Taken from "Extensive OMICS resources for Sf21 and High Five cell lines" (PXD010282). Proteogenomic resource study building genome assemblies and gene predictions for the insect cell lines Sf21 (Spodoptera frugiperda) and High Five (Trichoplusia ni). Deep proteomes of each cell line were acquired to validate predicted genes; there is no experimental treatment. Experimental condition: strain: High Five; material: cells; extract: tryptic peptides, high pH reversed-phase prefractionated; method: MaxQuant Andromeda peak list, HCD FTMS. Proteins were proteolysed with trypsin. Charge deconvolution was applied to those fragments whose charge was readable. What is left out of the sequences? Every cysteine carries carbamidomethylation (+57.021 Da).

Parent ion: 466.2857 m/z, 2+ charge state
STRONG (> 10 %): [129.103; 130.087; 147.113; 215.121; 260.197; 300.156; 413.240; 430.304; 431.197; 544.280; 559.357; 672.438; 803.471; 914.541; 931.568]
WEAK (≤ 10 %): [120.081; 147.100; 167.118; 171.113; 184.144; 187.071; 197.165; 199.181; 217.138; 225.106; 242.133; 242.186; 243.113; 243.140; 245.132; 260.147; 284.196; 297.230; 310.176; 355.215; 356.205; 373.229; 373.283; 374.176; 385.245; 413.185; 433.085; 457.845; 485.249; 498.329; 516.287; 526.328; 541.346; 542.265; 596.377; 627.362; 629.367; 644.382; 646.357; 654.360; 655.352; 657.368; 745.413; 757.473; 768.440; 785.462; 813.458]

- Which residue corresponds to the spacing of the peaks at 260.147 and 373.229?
  The gap comes to 113.082. The residue that fits is leucine or isoleucine (L/I), residue mass 113.084.

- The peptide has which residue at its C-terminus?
  Lysine (K).

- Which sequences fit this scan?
    KMIEGILK (99%)

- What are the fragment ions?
  y7 = 803.471, y1-H2O = 129.103, y6 = 672.438, prec = 931.568, y1 = 147.113, y2 = 260.197, y4 = 430.304, internal-IEG = 300.156, y1-NH3 = 130.087, internal-MIEG = 431.197, internal-IEGI = 413.240, b7 = 785.462, b6-NH3 = 655.352, b5-NH3 = 542.265, b2 = 260.147, b2-NH3 = 243.113, b3 = 373.229, internal-MI = 245.132, internal-MI-CO = 217.138, y2-H2O = 242.186, b6-H2O = 654.360, a7 = 757.473, internal-MIE = 374.176, b3-NH3 = 356.205, y3 = 373.283, b3-H2O = 355.215, internal-GI = 171.113, b4-NH3 = 485.249, b7-NH3 = 768.440, internal-GIL = 284.196, b2-H2O = 242.133, internal-EG = 187.071

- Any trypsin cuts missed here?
  1, C-terminal to K1.

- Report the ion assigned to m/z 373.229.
  At m/z 373.229: b3, corresponding to the first 3 residues (KMI), charge 1+.